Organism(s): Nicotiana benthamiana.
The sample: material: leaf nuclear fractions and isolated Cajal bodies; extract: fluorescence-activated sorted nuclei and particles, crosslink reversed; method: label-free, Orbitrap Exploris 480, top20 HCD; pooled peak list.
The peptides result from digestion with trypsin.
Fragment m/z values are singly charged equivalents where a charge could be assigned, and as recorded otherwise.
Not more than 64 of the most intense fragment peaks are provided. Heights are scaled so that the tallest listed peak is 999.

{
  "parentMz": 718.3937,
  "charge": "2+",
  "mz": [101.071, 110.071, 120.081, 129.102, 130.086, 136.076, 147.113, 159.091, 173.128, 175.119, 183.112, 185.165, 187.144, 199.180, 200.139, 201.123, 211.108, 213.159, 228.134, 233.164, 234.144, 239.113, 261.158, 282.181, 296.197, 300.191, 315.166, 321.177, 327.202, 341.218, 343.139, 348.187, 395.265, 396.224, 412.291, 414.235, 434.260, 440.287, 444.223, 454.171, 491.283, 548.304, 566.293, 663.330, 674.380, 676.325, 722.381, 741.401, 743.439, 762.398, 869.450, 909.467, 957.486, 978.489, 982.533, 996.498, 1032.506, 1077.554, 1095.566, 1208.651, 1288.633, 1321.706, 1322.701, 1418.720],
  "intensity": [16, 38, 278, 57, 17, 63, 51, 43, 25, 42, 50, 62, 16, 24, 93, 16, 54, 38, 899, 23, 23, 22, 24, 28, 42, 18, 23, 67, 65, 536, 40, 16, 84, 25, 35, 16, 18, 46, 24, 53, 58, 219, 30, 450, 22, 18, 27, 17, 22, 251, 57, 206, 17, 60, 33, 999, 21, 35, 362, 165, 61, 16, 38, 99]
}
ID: INLVSFVN(+0.98)GGLSSK (secure)
Modifications: deamidation on N8
Chemical formula: C64H106N16O21
Monoisotopic mass: 1434.7718 Da
Precursor mass error: +0.7 ppm
Share of listed intensity explained: 84%
Neutral mass: 1434.773 Da
Order not fixed by the main ion series: none
Interpreted peaks: y10 (996.498), b2 (228.134), b3 (341.218), y7 (663.330), y11 (1095.566), F immonium (120.081), y8 (762.398), y6 (548.304), y9 (909.467), y12 (1208.651), a2 (200.139), y3 (321.177), internal NLV (327.202), internal LV-CO (185.165), y10-H2O (978.489), y5 (491.283), y1-H2O (129.102), b2-NH3 (211.108), y1 (147.113), internal LS-H2O (183.112), b4 (440.287), y13 (1322.701), internal LV (213.159), a4 (412.291), y11-H2O (1077.554), internal LVS-H2O (282.181), internal LS-CO (173.128), internal GGLS (315.166), y2 (234.144), b6 (674.380), y4 (434.260), internal LVS (300.191), y1-NH3 (130.086), internal NLVS (414.235), internal LS (201.123)